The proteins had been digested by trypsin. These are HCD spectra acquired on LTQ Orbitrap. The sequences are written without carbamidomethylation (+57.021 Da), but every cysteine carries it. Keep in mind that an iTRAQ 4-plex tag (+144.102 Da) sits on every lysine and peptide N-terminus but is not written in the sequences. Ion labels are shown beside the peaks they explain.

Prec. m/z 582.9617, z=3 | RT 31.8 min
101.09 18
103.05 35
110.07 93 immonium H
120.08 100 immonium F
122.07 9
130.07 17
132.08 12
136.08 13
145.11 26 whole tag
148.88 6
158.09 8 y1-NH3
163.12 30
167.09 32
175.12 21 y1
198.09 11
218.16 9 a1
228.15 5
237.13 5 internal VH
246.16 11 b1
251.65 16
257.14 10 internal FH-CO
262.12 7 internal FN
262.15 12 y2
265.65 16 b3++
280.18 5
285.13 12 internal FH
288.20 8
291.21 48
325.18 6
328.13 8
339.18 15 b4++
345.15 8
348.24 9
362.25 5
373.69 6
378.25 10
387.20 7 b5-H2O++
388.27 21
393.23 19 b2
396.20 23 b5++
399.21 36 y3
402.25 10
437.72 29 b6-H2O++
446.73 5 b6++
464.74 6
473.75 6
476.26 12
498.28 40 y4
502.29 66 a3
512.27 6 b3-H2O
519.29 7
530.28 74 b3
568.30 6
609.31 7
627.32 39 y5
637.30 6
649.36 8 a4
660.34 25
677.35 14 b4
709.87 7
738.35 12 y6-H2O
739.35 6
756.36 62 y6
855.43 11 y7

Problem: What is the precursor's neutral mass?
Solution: 1745.863 Da = 3 × (m/z − 1.00728).

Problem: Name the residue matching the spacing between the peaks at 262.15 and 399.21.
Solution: The peaks are 137.06 apart, matching histidine (H) with residue mass 137.06.

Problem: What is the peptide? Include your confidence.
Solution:
  TFHFNTVEEVHSR: secure

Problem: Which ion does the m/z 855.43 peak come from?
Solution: m/z 855.43 is y7: the last 7 residues (VEEVHSR), charge 1+.

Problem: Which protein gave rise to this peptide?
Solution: Leukocyte elastase inhibitor (SERPINB1, P30740), residues 57 to 69.

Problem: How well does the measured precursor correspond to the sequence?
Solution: The calculated value is m/z 582.9608, and the resulting error is +1.5 ppm.

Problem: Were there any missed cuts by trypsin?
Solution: No site was missed.